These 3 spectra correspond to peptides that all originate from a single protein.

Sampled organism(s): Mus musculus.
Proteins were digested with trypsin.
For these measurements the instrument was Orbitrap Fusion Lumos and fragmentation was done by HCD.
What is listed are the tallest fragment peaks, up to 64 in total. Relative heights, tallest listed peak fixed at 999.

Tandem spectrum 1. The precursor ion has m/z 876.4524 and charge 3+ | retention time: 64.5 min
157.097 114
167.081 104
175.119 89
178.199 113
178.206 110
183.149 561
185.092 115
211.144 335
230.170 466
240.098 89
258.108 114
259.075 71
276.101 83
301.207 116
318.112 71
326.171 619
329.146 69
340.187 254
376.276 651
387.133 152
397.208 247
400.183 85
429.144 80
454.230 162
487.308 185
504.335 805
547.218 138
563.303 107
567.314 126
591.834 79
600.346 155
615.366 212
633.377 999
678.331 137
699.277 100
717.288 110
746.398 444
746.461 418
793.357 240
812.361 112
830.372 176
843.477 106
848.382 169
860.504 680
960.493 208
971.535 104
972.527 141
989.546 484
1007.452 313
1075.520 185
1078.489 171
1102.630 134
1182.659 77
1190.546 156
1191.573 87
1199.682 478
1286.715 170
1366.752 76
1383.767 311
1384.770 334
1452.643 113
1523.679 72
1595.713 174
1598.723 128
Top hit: AAEQM[Oxidation]STLPIDAPSPLENLEQK[TMT6plex]
Posterior probability: 99%
Explained peaks:
157.097 114 int PS-CO
167.081 104 int PS-H2O
175.119 89 unassigned
178.199 113 unassigned
178.206 110 unassigned
183.149 561 int LP-CO
185.092 115 int PS
211.144 335 int LP
230.170 466 intact tag
240.098 89 int EQ-H2O
258.108 114 int EQ
259.075 71 unassigned
276.101 83 int QM[Oxidation]
301.207 116 unassigned
318.112 71 unassigned
326.171 619 int PID
329.146 69 int AEQ
340.187 254 int PLE
376.276 651 y1+
387.133 152 unassigned
397.208 247 int PIDA
400.183 85 b4+
429.144 80 unassigned
454.230 162 int PLEN
487.308 185 y2-NH3+
504.335 805 y2+
547.218 138 b5+
563.303 107 unassigned
567.314 126 int PLENL
591.834 79 y8-NH3++
600.346 155 y8++
615.366 212 y3-H2O+
633.377 999 y3+
678.331 137 unassigned
699.277 100 unassigned
717.288 110 b7-H2O+
746.398 444 unassigned
746.461 418 y4+
793.357 240 unassigned
812.361 112 unassigned
830.372 176 b8-H2O+
843.477 106 y5-NH3+
848.382 169 b8+
860.504 680 y5+
960.493 208 unassigned
971.535 104 y6-H2O+
972.527 141 y6-NH3+
989.546 484 y6+
1007.452 313 unassigned
1075.520 185 unassigned
1078.489 171 unassigned
1102.630 134 y7+
1182.659 77 y8-NH3+
1190.546 156 unassigned
1191.573 87 unassigned
1199.682 478 y8+
1286.715 170 y9+
1366.752 76 y10-NH3+
1383.767 311 y10+
1384.770 334 y10+ isotope
1452.643 113 unassigned
1523.679 72 unassigned
1595.713 174 unassigned
1598.723 128 unassigned

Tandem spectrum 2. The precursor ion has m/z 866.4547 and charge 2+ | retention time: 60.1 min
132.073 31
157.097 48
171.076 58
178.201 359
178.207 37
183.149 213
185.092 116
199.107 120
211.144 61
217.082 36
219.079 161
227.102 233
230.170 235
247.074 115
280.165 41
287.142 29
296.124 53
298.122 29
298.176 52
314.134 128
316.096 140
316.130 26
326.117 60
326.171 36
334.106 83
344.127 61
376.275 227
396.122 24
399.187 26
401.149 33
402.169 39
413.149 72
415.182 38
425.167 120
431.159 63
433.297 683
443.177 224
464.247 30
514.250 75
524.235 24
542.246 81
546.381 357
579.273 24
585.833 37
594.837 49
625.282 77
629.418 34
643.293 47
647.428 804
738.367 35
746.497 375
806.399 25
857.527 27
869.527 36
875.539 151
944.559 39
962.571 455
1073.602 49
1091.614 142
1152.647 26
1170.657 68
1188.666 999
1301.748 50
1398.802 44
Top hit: DMSPLPESEVTLGK[TMT6plex]
Posterior probability: 99%
Explained peaks:
132.073 31 unassigned
157.097 48 int SP-CO
171.076 58 unassigned
178.201 359 unassigned
178.207 37 unassigned
183.149 213 int PL-CO
185.092 116 int SP
199.107 120 int PE-CO
211.144 61 int PL
217.082 36 int ES
219.079 161 a2+
227.102 233 int PE
230.170 235 intact tag
247.074 115 b2+
280.165 41 int SPL-H2O
287.142 29 unassigned
296.124 53 int PES-H2O
298.122 29 int MSP-H2O
298.176 52 int SPL
314.134 128 int PES
316.096 140 b3-H2O+
316.130 26 int MSP
326.117 60 unassigned
326.171 36 unassigned
334.106 83 b3+
344.127 61 unassigned
376.275 227 y1+
396.122 24 unassigned
399.187 26 unassigned
401.149 33 unassigned
402.169 39 unassigned
413.149 72 b4-H2O+
415.182 38 unassigned
425.167 120 unassigned
431.159 63 b4+
433.297 683 y2+
443.177 224 int PESE
464.247 30 unassigned
514.250 75 unassigned
524.235 24 unassigned
542.246 81 int PESEV
546.381 357 y3+
579.273 24 unassigned
585.833 37 y9-H2O++
594.837 49 y9++
625.282 77 unassigned
629.418 34 y4-H2O+
643.293 47 int PESEVT
647.428 804 y4+
738.367 35 unassigned
746.497 375 y5+
806.399 25 unassigned
857.527 27 y6-H2O+
869.527 36 unassigned
875.539 151 y6+
944.559 39 y7-H2O+
962.571 455 y7+
1073.602 49 y8-H2O+
1091.614 142 y8+
1152.647 26 unassigned
1170.657 68 y9-H2O+
1188.666 999 y9+
1301.748 50 y10+
1398.802 44 y11+

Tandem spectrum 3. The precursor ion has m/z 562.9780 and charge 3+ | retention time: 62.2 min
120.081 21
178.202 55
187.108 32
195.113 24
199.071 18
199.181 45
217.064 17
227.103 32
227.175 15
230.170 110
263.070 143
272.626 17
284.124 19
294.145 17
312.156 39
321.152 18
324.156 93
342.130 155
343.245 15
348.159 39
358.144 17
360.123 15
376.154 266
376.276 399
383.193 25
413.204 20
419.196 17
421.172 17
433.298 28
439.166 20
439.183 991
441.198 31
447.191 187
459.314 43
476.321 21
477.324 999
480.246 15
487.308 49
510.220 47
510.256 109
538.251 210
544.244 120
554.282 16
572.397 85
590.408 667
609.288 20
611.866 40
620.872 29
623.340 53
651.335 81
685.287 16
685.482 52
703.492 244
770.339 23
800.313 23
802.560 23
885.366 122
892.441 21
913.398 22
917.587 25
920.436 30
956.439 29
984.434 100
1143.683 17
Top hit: M[Oxidation]DLAPPEDVLLTK[TMT6plex]
Posterior probability: 99%
Explained peaks:
120.081 21 unassigned
178.202 55 unassigned
187.108 32 unassigned
195.113 24 int PP
199.071 18 b2-CH4SO+
199.181 45 int LL-CO
217.064 17 unassigned
227.103 32 int PE
227.175 15 int LL
230.170 110 intact tag
263.070 143 b2+
272.626 17 unassigned
284.124 19 unassigned
294.145 17 unassigned
312.156 39 b3-CH4SO+
321.152 18 unassigned
324.156 93 int PPE
342.130 155 int PED
343.245 15 y4-H2O++
348.159 39 a3+
358.144 17 b3-H2O+
360.123 15 unassigned
376.154 266 b3+
376.276 399 y1+
383.193 25 b4-CH4SO+
413.204 20 unassigned
419.196 17 a4+
421.172 17 unassigned
433.298 28 unassigned
439.166 20 unassigned
439.183 991 int PPED
441.198 31 int PEDV
447.191 187 b4+
459.314 43 y2-H2O+
476.321 21 unassigned
477.324 999 y2+
480.246 15 b5-CH4SO+
487.308 49 unassigned
510.220 47 unassigned
510.256 109 unassigned
538.251 210 int PPEDV
544.244 120 b5+
554.282 16 int PEDVL
572.397 85 y3-H2O+
590.408 667 y3+
609.288 20 unassigned
611.866 40 y9-H2O++
620.872 29 y9++
623.340 53 unassigned
651.335 81 int PPEDVL
685.287 16 unassigned
685.482 52 y4-H2O+
703.492 244 y4+
770.339 23 b7+
800.313 23 unassigned
802.560 23 y5+
885.366 122 b8+
892.441 21 unassigned
913.398 22 unassigned
917.587 25 y6+
920.436 30 b9-CH4SO+
956.439 29 a9+
984.434 100 b9+
1143.683 17 y8+

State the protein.
Microtubule-associated protein 4 (Map4, P27546).

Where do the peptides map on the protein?
MDLAPPEDVLLTK (357-369), DMSPLPESEVTLGK (473-486), AAEQMSTLPIDAPSPLENLEQK (604-625).

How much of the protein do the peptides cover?
The peptides cover 49 of the 1125 residues, i.e. 4%.